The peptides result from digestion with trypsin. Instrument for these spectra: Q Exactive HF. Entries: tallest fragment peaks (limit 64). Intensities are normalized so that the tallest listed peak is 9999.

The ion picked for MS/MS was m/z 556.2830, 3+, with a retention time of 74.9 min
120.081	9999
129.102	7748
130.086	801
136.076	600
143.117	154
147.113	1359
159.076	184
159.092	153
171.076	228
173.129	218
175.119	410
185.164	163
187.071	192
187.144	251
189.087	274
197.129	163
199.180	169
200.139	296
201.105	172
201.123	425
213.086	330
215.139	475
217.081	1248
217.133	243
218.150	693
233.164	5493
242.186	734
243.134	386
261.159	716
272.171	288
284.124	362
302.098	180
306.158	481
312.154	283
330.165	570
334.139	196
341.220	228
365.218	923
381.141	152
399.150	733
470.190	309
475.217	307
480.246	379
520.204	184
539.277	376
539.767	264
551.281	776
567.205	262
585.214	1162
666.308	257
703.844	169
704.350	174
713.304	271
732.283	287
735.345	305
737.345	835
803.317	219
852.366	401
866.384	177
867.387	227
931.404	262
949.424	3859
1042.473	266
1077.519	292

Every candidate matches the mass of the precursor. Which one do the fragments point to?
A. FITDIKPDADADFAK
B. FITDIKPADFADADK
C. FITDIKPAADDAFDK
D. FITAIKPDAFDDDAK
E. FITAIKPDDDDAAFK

Best fit: A

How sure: 99%
Fragment matches:
y1	147.113
y2	218.150
y3	365.218
y4	480.246
y5	551.281
y6	666.308
y7	737.345
y8	852.366
y9	949.424
y9++	475.217
y10	1077.519
y13++	703.844
b2	261.159
y1-H2O	129.102
y1-NH3	130.086
y2-H2O	200.139
y2-NH3	201.123
a2	233.164
internal DA-CO	159.076
internal DA	187.071
internal IT-CO	187.144
internal TD-CO	189.087
internal IT-H2O	197.129
internal PD	213.086
internal IT	215.139
internal TD	217.081
internal IK	242.186
internal PDA	284.124
internal DAD	302.098
internal ITD-H2O	312.154
internal ITD	330.165
internal ADF	334.139
internal PDAD	399.150
internal PDADA	470.190
internal PDADAD	585.214
immonium F	120.081
y13++ isotope	704.350